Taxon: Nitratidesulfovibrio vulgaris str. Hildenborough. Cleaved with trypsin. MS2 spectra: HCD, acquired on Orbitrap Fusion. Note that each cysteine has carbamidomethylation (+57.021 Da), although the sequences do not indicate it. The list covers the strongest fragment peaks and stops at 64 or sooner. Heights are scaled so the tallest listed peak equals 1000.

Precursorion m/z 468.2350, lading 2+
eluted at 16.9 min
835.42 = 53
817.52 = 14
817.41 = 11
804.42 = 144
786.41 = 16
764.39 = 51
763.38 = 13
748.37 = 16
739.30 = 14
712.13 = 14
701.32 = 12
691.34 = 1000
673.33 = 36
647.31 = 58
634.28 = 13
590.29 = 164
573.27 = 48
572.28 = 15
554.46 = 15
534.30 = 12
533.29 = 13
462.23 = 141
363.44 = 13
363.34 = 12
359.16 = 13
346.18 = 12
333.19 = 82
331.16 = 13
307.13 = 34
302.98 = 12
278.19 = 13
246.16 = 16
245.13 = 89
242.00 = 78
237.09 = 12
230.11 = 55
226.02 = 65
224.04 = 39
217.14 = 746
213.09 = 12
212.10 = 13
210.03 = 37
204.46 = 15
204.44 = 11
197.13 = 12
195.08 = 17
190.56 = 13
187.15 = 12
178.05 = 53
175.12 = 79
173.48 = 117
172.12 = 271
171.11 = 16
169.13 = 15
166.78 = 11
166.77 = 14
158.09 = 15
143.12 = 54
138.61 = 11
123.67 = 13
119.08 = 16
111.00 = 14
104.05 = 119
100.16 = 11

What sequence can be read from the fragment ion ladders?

Precursor (2+) at m/z 468.2350: neutral mass 934.455 Da.

y series read C-terminus first; origin at water plus a proton (19.018):
y1 175.12: +156.10 = R
y2 246.16: +71.04 = A
y3 333.19: +87.03 = S
y4 462.23: +129.04 = E
y5 590.29: +128.06 = Q
y6 691.34: +101.05 = T
y7 804.42: +113.08 = L/I
MH+ - last y ion: 131.04 = M

In the b series, reading runs from the N-terminus and begins at a proton (1.007):
b2 245.13: +244.12 = a gap that could be F + P, or L/I + M
b3 346.18: +101.05 = T

The peptide in the match is MITQESAR, at 934.454 Da by calculation. These steps cannot tell L from I.

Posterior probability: 0.99
Interpreted peaks:
175.12 → y1
246.16 → y2
333.19 → y3
462.23 → y4
590.29 → y5
691.34 → y6
804.42 → y7
245.13 → b2
346.18 → b3
158.09 → y1-NH3
572.28 → y5-H2O
573.27 → y5-NH3
673.33 → y6-H2O
786.41 → y7-H2O
217.14 → a2
212.10 → int. TQ-H2O
230.11 → int. TQ
359.16 → int. TQE
104.05 → imm M